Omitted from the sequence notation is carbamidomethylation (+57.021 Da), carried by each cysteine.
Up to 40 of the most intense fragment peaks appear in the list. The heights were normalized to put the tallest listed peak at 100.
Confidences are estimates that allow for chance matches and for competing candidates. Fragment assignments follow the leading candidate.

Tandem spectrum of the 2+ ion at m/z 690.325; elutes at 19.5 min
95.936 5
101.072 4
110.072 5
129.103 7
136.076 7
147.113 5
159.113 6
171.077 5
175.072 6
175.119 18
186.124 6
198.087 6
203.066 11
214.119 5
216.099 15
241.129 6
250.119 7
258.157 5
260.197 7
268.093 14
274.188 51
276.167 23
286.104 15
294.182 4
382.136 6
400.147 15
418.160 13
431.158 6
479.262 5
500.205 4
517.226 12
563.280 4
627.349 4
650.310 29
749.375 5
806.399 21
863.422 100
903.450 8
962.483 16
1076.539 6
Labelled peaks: {"175.119": "y1+ +R", "274.188": "y2+ +V", "563.280": "y5+ +SSD", "650.310": "y6+ +S", "749.375": "y7+ +V", "806.399": "y8+ +G", "863.422": "y9+ +G", "962.483": "y10+ +V", "1076.539": "y11+ +N", "203.066": "b2+ +DS", "418.160": "b4+ +TN", "517.226": "b5+ +V", "286.104": "b3-H2O+", "400.147": "b4-H2O+", "500.205": "b5-NH3+", "175.072": "a2+", "186.124": "internal NV-CO", "198.087": "internal TN-H2O", "214.119": "internal NV", "216.099": "internal TN"}
Peptide call: DSTNVGGVSSSDVR [99%]
Molecular formula: C53H90N18O25; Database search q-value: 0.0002

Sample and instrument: Proteolysis: trypsin. Peptide fragmentation: HCD.